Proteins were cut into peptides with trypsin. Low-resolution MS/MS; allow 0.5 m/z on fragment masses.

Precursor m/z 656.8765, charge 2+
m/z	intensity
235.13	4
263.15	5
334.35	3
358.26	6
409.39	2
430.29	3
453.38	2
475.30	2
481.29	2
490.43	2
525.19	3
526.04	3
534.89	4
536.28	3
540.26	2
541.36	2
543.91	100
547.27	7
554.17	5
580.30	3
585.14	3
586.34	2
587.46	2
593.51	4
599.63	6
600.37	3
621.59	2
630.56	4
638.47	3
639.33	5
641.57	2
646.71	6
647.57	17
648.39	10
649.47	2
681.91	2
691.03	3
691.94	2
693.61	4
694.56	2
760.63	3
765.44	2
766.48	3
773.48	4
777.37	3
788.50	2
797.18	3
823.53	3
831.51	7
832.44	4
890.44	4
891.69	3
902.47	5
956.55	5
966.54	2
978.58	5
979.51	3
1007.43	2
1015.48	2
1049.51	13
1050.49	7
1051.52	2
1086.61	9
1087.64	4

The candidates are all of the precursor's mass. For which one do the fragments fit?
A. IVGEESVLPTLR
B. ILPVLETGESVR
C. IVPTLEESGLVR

It's B: ILPVLETGESVR. Number of matched b and y ions: 2 for A, 11 for B and 2 for C.

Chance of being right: 0.99
Marked peaks: 536.28 b5, 543.91 y10++, 547.27 y5, 766.48 b7, 777.37 y7, 823.53 b8, 890.44 y8, 1086.61 y10, 1087.64 y10 13C